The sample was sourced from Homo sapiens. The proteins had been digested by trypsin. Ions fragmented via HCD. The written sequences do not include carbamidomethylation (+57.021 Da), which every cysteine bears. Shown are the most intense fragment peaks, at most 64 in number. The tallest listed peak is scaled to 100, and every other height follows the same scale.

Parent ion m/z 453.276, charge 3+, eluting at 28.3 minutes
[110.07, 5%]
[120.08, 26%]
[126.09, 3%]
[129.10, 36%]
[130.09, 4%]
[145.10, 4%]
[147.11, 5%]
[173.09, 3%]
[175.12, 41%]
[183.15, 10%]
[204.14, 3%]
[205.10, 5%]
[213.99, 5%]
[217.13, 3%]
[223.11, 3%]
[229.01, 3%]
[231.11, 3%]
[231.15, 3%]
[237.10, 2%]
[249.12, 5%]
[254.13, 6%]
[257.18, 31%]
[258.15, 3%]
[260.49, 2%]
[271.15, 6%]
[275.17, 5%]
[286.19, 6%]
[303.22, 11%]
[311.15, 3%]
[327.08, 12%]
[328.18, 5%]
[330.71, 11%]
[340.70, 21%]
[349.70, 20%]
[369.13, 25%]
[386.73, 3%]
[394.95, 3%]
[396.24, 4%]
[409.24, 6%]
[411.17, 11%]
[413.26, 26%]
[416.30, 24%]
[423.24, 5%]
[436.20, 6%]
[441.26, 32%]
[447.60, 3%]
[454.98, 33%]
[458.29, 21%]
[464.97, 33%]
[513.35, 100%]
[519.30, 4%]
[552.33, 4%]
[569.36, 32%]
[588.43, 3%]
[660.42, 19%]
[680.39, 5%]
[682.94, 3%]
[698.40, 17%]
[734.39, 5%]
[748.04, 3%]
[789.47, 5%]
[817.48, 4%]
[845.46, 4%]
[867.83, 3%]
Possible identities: {"NRGLKEFPIKR": "secure"}
Molecular formula: C61H104N20O15; Theoretical neutral mass: 1356.7990 Da; Intensity explained: 63%; Bond coverage: 9 of 10; Taxon: Homo sapiens; Measured neutral mass: 1356.806 Da
Matched peaks: {"immonium F": 120.08, "y1": 175.12, "b2-NH3": 254.13, "y4 2+": 257.18, "internal-KE": 258.15, "b2": 271.15, "y2-NH3": 286.19, "y2": 303.22, "b3-NH3": 311.15, "b3": 328.18, "y5 2+": 330.71, "b6-H2O 2+": 340.70, "b6 2+": 349.70, "y6-NH3 2+": 386.73, "a4": 413.26, "y3": 416.30, "b7 2+": 423.24, "b4": 441.26, "prec-NH3 3+": 447.60, "y4": 513.35, "b9-H2O 2+": 519.30, "b5-NH3": 552.33, "b5": 569.36, "y5": 660.42, "b6-H2O": 680.39, "b6": 698.40, "y6": 789.47, "a7": 817.48, "b7": 845.46}